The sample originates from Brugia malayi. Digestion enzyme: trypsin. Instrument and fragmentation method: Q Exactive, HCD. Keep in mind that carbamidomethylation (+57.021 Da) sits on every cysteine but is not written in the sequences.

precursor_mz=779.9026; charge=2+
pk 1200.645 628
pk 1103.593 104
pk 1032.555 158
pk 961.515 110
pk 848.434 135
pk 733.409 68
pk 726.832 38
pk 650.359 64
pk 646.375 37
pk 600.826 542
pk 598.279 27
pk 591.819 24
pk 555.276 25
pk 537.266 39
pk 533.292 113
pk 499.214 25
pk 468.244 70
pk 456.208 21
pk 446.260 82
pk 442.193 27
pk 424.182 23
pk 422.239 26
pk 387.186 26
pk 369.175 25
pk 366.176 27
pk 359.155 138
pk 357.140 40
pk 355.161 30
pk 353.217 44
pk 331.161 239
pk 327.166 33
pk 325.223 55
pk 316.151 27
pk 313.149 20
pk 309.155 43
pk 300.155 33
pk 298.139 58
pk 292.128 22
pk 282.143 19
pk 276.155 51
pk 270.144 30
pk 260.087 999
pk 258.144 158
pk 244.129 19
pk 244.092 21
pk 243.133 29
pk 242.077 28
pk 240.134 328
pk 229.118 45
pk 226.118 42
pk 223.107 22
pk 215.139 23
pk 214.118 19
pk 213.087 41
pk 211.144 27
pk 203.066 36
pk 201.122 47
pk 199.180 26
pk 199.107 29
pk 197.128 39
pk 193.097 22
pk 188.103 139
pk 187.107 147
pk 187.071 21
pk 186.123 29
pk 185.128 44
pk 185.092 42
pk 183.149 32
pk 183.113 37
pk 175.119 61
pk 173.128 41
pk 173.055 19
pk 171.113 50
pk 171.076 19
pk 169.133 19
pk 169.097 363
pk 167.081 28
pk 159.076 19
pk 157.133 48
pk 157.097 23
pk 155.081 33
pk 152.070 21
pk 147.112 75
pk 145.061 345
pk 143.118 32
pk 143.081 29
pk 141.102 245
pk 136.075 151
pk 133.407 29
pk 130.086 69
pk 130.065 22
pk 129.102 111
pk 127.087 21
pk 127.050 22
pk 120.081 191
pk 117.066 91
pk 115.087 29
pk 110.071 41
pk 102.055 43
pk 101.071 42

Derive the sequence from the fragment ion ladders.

With m/z 779.9026 and charge 2+, the precursor has a neutral mass of 1557.791 Da.

y-ion ladder, read starting at the C-terminus, from H2O plus a proton (19.018):
y1 147.112: +128.094 = K
y2 276.155: +129.043 = E
y4 446.260: +170.105 = a gap (could be A + V, or G + L/I, in either order)
y5 533.292: +87.032 = S
y6 646.375: +113.083 = L/I
y7 733.409: +87.034 = S
y8 848.434: +115.025 = D
y9 961.515: +113.081 = L/I
y10 1032.555: +71.040 = A
y11 1103.593: +71.038 = A
y12 1200.645: +97.052 = P
End of the y ladder to MH+: 358.15 = a gap of unknown composition

Start at 1.007 (a proton) and follow the b series from the N-terminus:
b2 145.061: +144.054 = a gap (could be G + S, in either order)
b3 260.087: +115.026 = D
b4 359.155: +99.068 = V
b5 456.208: +97.053 = P
b7 598.279: +142.071 = tentatively A + A

Combined: <144.054>DVPAALDSLS<170.105>EK. These steps give only the mass of each gap. Mass does not tell L from I, so L stands for either.

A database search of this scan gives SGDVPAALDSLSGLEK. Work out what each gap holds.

144.054 = SG (calculated 144.053)
170.105 = GL (calculated 170.106)
Its calculated mass is 1557.789 Da, and the precursor gives 1557.791.

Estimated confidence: very strong
Identified fragments:
ion	m/z
b3	260.09
y12	1200.65
y12^2	600.83
int PA	169.10
b2	145.06
int PAA	240.13
int PA-CO	141.10
a4	331.16
y2-H2O	258.14
y10	1032.56
b4	359.16
y8	848.43
y5	533.29
y1-H2O	129.10
y9	961.52
y11	1103.59
a2	117.07
y4	446.26
y1	147.11
int PAALD	468.24
y1-NH3	130.09
y7	733.41
y13^2	650.36
int LDS-H2O	298.14
y2	276.16
int GL	171.11
int AL-CO	157.13
int SL	201.12
int LD	229.12
int AL	185.13
int PAAL	353.22
immonium E	102.06
int SL-CO	173.13
int VP	197.13
y6	646.38
int SL-H2O	183.11
int DS	203.07
int ALD	300.16
int GL-CO	143.12
int AA	143.08
int AA-CO	115.09
int LE	243.13
b3-H2O	242.08
int LDS	316.15
b7	598.28
int ALDS	387.19
int GDVP	369.18
int PAALDS	555.28
y12-H2O^2	591.82
int LE-CO	215.14
b2-H2O	127.05
b5	456.21
int VP-CO	169.13
int GD	173.06